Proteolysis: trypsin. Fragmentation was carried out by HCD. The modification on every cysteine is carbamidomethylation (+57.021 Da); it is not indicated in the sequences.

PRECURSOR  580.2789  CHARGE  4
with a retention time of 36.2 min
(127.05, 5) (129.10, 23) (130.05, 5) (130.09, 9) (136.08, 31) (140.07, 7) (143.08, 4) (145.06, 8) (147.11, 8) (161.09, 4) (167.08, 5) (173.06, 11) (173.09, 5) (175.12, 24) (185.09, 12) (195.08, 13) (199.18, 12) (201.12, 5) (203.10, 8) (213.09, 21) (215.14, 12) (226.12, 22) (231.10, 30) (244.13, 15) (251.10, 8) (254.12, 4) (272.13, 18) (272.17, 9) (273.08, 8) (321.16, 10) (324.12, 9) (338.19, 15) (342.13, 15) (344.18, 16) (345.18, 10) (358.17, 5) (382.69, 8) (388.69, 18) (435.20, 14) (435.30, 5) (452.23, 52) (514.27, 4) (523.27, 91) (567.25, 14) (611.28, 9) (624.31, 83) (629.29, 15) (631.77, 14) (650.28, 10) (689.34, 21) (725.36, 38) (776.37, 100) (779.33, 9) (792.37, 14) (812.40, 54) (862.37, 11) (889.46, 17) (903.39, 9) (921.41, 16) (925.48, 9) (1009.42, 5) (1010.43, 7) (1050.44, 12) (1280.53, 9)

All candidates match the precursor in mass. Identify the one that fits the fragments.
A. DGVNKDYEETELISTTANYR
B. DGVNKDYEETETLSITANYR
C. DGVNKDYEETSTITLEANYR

The answer is A. b and y ions with a match: 16 for A, 13 for B and 11 for C.

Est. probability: 99%
What each peak is:
  175.12 y1 +R
  338.19 y2 +Y
  452.23 y3 +N
  523.27 y4 +A
  624.31 y5 +T
  725.36 y6 +T
  812.40 y7 +S
  925.48 y8 +I
  173.06 b2 +DG
  272.13 b3 +V
  514.27 b5 +NK
  629.29 b6 +D
  792.37 b7 +Y
  921.41 b8 +E
  1050.44 b9 +E
  1280.53 b11 +TE
  321.16 y2-NH3
  435.20 y3-NH3
  254.12 b3-H2O
  611.28 b6-H2O
  903.39 b8-H2O
  567.25 b10-H2O²⁺
  631.77 b11-H2O²⁺
  145.06 a2
  244.13 a3
  173.09 internal-TA
  185.09 internal-TT-H2O
  201.12 internal-IS
  203.10 internal-TT
  213.09 internal-ET-H2O
  231.10 internal-ET
  344.18 internal-TEL
  358.17 internal-NKD
  136.08 Y immonium